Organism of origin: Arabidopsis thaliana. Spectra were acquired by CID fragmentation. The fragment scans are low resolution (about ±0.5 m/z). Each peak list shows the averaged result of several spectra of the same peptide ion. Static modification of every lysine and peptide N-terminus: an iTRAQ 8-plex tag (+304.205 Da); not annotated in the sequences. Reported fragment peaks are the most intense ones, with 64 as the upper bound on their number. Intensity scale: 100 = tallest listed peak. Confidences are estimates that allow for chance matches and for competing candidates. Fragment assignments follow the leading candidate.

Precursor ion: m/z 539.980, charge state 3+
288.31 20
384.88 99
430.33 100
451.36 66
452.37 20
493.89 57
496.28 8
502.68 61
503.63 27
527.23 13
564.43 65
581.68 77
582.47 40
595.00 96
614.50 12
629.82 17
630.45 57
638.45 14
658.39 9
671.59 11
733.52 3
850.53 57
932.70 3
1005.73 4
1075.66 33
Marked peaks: 288.31 (y2 +LR), 430.33 (y4 +AA), 614.50 (y6 +AL), 671.59 (y7 +G), 384.88 (y8++ +P), 638.45 (b3 +LYG), 850.53 (b5 +PD), 502.68 (b7++ +PG), 1075.66 (b8 +A), 595.00 (b9++ +L), 630.45 (b10++ +A), 493.89 (b7-H2O++)
Rank 1: LYGPDPGALAALR - 99%
PTMs: only the fixed ones | Chemical formula: C67[13C]7H120N19[15N]O20 | Protein: Glucan endo-1,3-beta-glucosidase, acidic isoform (BG2, P33157) | Taxon: Arabidopsis thaliana | Residues whose order the peaks leave open: L1-G3, P4-D5, L12-R13